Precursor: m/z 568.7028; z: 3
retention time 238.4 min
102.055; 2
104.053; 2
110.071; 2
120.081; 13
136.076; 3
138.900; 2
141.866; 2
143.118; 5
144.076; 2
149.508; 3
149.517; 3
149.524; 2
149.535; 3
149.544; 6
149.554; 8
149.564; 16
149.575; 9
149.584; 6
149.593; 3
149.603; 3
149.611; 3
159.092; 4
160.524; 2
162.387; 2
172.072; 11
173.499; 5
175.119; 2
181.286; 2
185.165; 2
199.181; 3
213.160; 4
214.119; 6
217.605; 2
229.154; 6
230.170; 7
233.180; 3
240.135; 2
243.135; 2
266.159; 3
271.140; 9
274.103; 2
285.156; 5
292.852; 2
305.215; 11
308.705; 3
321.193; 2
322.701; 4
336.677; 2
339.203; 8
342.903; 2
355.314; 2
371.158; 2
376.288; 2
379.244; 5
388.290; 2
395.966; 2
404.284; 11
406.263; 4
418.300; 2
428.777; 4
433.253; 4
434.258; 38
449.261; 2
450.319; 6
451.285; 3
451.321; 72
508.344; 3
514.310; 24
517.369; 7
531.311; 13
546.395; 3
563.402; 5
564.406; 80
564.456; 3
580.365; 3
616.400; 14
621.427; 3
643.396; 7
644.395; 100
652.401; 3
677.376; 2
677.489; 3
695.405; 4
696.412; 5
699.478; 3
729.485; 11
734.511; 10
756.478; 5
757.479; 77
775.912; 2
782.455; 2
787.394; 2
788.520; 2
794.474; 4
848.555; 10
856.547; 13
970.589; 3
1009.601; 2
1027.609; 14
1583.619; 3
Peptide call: [TMTpro]-Q[Deamidated]PLRGIGILK[TMTpro] 0.99
PTMs: a TMTpro tag on the N-terminus, deamidation on Q1 and a TMTpro tag on K10
Calculated monoisotopic mass: 1703.0955 Da
Precursor mass error: -5.2 ppm
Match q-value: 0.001
Residues whose order the peaks leave open: R4-I6
What each peak is: 305.215 intact tag, 406.263 a1, 434.258 b1, 451.321 y1, 514.310 b7^2, 531.311 b2, 546.395 y2-H2O, 564.406 y2, 616.400 a3, 644.395 b3, 677.489 y3, 734.511 y4

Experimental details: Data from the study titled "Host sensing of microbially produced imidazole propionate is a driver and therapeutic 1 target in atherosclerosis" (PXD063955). The biological source of the sample is Mus musculus. The protease here was trypsin. Precursors were fragmented using HCD; instrument: Orbitrap Fusion.